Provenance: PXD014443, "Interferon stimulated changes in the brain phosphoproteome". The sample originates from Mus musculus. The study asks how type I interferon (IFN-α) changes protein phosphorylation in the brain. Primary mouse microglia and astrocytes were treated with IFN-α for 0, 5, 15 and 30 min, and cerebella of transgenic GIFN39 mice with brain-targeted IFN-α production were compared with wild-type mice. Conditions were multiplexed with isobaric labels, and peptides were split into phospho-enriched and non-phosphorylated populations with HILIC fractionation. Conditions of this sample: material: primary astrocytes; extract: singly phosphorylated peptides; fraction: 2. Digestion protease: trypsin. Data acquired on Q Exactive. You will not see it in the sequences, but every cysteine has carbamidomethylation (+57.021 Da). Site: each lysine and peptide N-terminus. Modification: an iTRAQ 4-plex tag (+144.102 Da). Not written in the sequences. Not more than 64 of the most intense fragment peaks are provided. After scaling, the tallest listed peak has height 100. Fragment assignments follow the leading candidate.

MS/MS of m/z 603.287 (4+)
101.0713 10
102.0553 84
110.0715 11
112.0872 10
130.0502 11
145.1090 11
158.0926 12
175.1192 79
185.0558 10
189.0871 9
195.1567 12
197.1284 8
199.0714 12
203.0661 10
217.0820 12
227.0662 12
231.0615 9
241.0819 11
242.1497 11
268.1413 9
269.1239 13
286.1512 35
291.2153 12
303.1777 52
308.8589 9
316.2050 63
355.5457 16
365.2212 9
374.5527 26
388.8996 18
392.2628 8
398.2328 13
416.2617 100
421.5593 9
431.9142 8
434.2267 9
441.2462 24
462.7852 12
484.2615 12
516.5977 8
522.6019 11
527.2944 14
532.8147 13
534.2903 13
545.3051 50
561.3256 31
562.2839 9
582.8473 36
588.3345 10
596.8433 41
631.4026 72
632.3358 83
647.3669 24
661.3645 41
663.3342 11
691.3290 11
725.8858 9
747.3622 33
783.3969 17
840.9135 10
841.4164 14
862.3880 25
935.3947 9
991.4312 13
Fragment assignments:
101.0713 → immonium Q
102.0553 → immonium E
110.0715 → immonium H
112.0872 → immonium R-NH3
145.1090 → whole tag
158.0926 → y1-NH3
175.1192 → y1
185.0558 → internal DS-H2O
189.0871 → internal SE-CO
199.0714 → internal SE-H2O
203.0661 → internal DS
217.0820 → internal SE
231.0615 → internal DD
242.1497 → internal LQ
286.1512 → y2-NH3
303.1777 → y2
308.8589 → b5(3+)
316.2050 → b3(2+)
416.2617 → y3
462.7852 → b5(2+)
527.2944 → y4-H2O
532.8147 → b7-H3PO4(2+)
545.3051 → y4
561.3256 → b8-H3PO4(2+)
596.8433 → b9-H3PO4(2+)
631.4026 → b3
632.3358 → y5
661.3645 → b10-H3PO4(2+)
725.8858 → b11-H3PO4(2+)
747.3622 → y6
783.3969 → b12-H3PO4(2+)
840.9135 → b13-H3PO4(2+)
841.4164 → b13-H3PO4(2+) iso1
862.3880 → y7
991.4312 → y8
Proposed sequence: KVDHRAS[Phospho]GAEEDDSELQR (confident)
Intensity explained: 73%
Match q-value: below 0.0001
Neutral mass: 2409.119 Da
Stretches of unproven order: K1-D3, H4-R5, A6-E10